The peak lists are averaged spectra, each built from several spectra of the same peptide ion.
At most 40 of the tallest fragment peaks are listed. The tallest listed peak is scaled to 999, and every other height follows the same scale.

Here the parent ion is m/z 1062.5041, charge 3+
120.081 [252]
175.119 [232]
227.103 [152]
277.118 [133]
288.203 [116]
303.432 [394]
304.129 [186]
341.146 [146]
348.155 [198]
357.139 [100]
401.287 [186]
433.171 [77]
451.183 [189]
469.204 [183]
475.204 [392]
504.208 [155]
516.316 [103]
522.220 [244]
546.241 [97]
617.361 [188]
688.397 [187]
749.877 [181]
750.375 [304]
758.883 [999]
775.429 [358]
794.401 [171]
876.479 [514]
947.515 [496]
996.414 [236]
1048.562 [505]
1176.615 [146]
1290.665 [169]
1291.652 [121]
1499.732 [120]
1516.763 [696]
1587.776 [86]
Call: SSFEAPMM(ox)VSVIDTSAPENQTATSATDLLR (0.50); SSFEAPM(ox)MVSVIDTSAPENQTATSATDLLR (0.45)
What each peak is (best match): F immonium (120.081), y1 (175.119), int. PE (227.103), int. FE (277.118), y2 (288.203), b3-H2O (304.129), int. PEN (341.146), int. FEA (348.155), y3 (401.287), b4-H2O (433.171), b4 (451.183), int. PENQ (469.204), int. PMM(ox)V (475.204), b5-H2O (504.208), y4 (516.316), b5 (522.220), y5 (617.361), y6 (688.397), y14-H2O^2+ (749.877), y14-NH3^2+ (750.375), y14^2+ (758.883), y7 (775.429), y15^2+ (794.401), y8 (876.479), y9 (947.515), b9 (996.414), y10 (1048.562), y11 (1176.615), y12 (1290.665), y12 M+1 (1291.652), y14-NH3 (1499.732), y14 (1516.763)

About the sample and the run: The analysed material came from Escherichia coli. The experiment used HCD for fragmentation.